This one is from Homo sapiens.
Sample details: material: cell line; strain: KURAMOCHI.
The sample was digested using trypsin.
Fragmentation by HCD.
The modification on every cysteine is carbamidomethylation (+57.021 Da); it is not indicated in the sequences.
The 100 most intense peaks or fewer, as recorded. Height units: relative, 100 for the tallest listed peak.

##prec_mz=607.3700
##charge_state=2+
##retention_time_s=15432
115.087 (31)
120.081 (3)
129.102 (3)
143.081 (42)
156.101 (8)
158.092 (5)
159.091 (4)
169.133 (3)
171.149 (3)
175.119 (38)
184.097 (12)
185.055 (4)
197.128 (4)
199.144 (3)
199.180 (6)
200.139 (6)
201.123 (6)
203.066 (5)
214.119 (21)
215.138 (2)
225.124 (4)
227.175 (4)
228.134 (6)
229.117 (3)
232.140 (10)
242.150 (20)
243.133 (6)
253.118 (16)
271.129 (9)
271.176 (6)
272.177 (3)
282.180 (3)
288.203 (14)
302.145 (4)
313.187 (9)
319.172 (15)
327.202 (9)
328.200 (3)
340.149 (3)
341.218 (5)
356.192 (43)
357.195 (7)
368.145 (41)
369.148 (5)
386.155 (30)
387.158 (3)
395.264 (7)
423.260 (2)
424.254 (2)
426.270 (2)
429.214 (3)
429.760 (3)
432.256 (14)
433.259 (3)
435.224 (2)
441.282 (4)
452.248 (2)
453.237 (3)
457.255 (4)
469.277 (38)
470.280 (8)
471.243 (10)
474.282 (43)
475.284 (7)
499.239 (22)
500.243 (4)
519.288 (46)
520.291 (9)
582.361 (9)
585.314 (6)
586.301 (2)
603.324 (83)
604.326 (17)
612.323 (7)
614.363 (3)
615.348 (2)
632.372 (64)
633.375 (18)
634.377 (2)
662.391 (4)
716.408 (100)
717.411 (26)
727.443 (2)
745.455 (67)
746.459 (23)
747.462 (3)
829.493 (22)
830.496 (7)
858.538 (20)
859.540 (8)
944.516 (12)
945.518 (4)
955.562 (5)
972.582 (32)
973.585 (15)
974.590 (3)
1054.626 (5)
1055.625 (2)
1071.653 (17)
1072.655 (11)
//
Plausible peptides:
- [Carbamyl]-VVNLLLSLSGR	0.99
Formula: C53H96N16O16
Intensity explained: 54%
Bonds covered: 10 of 10
Measured neutral mass: 1212.725 Da
Fragment assignments:
- 115.087: a1+
- 143.081: b1+
- 158.092: y1-NH3+
- 175.119: y1+
- 199.180: LL-CO internal
- 200.139: NL-CO internal
- 201.123: LS internal
- 214.119: VN internal
- 227.175: LL internal
- 228.134: NL internal
- 232.140: y2+
- 242.150: b2+
- 302.145: y3-NH3+
- 319.172: y3+
- 327.202: VNL internal
- 328.200: a3+
- 341.218: NLL internal
- 356.192: b3+
- 357.195: b3+ isotope
- 432.256: y4+
- 433.259: y4+ isotope
- 441.282: a4+
- 452.248: b4-NH3+
- 469.277: b4+
- 470.280: b4+ isotope
- 519.288: y5+
- 520.291: y5+ isotope
- 582.361: b5+
- 614.363: y6-H2O+
- 615.348: y6-NH3+
- 632.372: y6+
- 633.375: y6+ isotope
- 634.377: y6+ 2nd isotope
- 727.443: y7-H2O+
- 745.455: y7+
- 746.459: y7+ isotope
- 747.462: y7+ 2nd isotope
- 858.538: y8+
- 859.540: y8+ isotope
- 955.562: y9-NH3+
- 972.582: y9+
- 973.585: y9+ isotope
- 974.590: y9+ 2nd isotope
- 1054.626: y10-NH3+
- 1055.625: y10-NH3+ isotope
- 1071.653: y10+
- 1072.655: y10+ isotope